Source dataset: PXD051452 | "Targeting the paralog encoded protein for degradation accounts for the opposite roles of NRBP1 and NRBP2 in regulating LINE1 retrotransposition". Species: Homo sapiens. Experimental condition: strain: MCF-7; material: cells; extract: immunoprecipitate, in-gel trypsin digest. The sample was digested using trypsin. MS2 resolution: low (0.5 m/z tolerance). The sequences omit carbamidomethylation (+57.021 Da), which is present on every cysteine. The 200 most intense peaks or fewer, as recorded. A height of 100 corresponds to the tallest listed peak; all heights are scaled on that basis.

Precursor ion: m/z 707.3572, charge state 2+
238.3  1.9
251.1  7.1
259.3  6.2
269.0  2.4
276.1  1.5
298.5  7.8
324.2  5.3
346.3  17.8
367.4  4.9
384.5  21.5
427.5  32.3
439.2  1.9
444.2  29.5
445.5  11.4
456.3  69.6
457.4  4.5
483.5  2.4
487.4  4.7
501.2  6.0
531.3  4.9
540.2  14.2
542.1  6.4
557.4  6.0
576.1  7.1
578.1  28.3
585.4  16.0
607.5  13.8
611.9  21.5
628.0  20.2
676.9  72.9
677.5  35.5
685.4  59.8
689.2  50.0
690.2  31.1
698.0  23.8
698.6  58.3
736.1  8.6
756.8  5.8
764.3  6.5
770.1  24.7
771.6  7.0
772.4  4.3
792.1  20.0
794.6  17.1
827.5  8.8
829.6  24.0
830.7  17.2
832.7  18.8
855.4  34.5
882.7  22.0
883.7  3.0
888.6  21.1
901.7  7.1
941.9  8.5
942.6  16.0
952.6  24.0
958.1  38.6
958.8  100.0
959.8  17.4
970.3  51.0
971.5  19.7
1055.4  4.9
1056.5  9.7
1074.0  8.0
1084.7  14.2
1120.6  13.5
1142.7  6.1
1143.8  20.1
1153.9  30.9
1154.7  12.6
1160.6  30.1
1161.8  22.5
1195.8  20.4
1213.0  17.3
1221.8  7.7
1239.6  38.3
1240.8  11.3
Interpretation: [Delta:H(2)C(2)]-ARSDEGQLSPATR (80%)
Measured neutral mass: 1412.700 Da
Peaks accounted for:
* 958.8 = y9
* 456.3 = b4
* 698.6 = precursor-18^2
* 970.3 = b9
* 1239.6 = b12
* 1160.6 = y11
* 444.2 = y4
* 829.6 = y8
* 952.6 = b9-18
* 1161.8 = y11 isotope
* 959.8 = y9 isotope
* 585.4 = b5
* 1120.6 = b11-18
* 1056.5 = y10-17
* 1221.8 = b12-18
* 259.3 = y2-17
* 1142.7 = y11-18
* 557.4 = a5
* 324.2 = b3-17
* 1055.4 = y10-18
* 531.3 = y5
* 457.4 = b4 isotope
* 439.2 = b4-17
* 276.1 = y2